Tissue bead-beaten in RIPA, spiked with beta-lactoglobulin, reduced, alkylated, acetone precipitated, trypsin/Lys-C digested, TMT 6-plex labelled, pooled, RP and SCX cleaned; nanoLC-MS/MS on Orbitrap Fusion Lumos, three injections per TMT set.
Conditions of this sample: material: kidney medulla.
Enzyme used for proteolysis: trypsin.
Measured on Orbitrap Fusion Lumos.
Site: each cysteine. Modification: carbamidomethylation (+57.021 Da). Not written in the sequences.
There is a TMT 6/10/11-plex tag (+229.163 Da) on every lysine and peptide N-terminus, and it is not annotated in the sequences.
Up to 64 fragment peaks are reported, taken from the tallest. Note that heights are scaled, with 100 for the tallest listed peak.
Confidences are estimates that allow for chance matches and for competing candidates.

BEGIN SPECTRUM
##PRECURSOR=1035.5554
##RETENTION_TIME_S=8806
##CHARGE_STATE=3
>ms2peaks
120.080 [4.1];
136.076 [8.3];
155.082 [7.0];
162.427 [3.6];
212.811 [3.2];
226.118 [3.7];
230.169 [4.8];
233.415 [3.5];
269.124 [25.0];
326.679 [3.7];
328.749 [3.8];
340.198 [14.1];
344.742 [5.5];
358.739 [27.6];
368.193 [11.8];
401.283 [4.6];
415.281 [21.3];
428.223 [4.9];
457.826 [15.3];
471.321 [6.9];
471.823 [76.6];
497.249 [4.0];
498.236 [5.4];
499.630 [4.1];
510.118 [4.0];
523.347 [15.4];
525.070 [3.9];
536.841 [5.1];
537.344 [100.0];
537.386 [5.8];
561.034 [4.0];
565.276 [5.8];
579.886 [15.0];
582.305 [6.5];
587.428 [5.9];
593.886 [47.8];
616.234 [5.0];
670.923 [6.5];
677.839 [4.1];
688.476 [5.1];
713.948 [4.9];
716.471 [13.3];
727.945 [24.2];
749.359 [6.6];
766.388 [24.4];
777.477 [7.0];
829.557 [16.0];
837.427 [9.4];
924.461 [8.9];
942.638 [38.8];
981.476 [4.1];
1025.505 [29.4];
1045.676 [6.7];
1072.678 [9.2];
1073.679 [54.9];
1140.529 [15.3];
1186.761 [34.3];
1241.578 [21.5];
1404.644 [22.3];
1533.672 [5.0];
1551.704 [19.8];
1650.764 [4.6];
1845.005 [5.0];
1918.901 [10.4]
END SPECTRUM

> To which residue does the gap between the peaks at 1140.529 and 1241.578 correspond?
The residue matching the gap of 101.049 is threonine (T), residue mass 101.048.

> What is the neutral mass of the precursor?
Neutral mass: 3103.644 Da; formula: (m/z − 1.00728) × 3.

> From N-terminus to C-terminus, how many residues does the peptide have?
Peptide length = 23 residues.

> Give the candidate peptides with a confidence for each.
- KEILMIPGNVFYTDTSAPSPYFR | 99%

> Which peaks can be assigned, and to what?
- 537.344: b5^2
- 471.823: b4^2
- 1073.679: b5
- 593.886: b6^2
- 942.638: b4
- 1186.761: b6
- 1025.505: y9
- 358.739: b2^2
- 269.124: PGN internal
- 766.388: y6
- 727.945: b9^2
- 1404.644: y12
- 1241.578: y11
- 415.281: b3^2
- 1551.704: y13
- 829.557: b3
- 1140.529: y10
- 716.471: b2
- 368.193: PGNV internal
- 1918.901: y17
- 837.427: y7
- 924.461: y8
- 136.076: Imm-Y
- 777.477: b10^2
- 155.082: PG internal
- 749.359: y6-NH3
- 582.305: y4
- 670.923: b8^2
- 587.428: b1
- 565.276: y4-NH3
- 688.476: a2
- 230.169: cleaved tag
- 120.080: Imm-F

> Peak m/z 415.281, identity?
The peak at m/z 415.281 comes from b3^2, that is, the first 3 residues (KEI), charge 2+.

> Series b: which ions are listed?
b1, b2, b3, b4, b5, b6, b8, b9 and b10.

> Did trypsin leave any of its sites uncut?
Yes, 1: after K1.

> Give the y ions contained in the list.
y4, y6, y7, y8, y9, y10, y11, y12, y13 and y17.